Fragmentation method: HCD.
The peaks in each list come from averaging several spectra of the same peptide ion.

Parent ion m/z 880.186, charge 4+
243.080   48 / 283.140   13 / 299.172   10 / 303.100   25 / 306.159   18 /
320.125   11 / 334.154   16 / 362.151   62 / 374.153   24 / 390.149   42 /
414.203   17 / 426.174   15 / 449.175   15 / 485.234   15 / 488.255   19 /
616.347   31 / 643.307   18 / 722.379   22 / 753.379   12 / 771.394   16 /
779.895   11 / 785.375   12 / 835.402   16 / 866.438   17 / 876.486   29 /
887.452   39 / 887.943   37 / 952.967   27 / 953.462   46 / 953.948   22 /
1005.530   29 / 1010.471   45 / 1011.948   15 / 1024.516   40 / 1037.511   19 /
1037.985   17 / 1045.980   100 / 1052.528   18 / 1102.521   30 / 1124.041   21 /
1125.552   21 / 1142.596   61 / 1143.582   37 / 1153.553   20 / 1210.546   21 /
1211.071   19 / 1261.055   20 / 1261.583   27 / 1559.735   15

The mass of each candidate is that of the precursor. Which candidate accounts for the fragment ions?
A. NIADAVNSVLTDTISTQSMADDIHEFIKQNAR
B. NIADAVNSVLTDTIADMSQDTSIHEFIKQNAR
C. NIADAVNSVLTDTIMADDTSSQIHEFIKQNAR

Option B. The matched b and y ions number 14 for A, 18 for B and 14 for C.

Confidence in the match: near certain, 99%
Peak identities: 299.17 -> b3, 414.20 -> b4, 485.23 -> b5, 488.26 -> y4, 616.35 -> y5, 722.38 -> y12++, 771.39 -> y13-NH3++, 779.90 -> y13++, 785.38 -> b8, 835.40 -> y14-NH3++, 866.44 -> b9-H2O, 876.49 -> y7, 887.45 -> y15++, 887.94 -> y15++ M+1, 952.97 -> y16++, 953.46 -> y16++ M+1, 953.95 -> y16++ M+2, 1005.53 -> y8, 1010.47 -> y17++, 1037.51 -> y18-NH3++, 1045.98 -> y18++, 1102.52 -> y19++, 1125.55 -> y9-NH3, 1142.60 -> y9, 1143.58 -> y9 M+1, 1210.55 -> y21++, 1261.06 -> y22++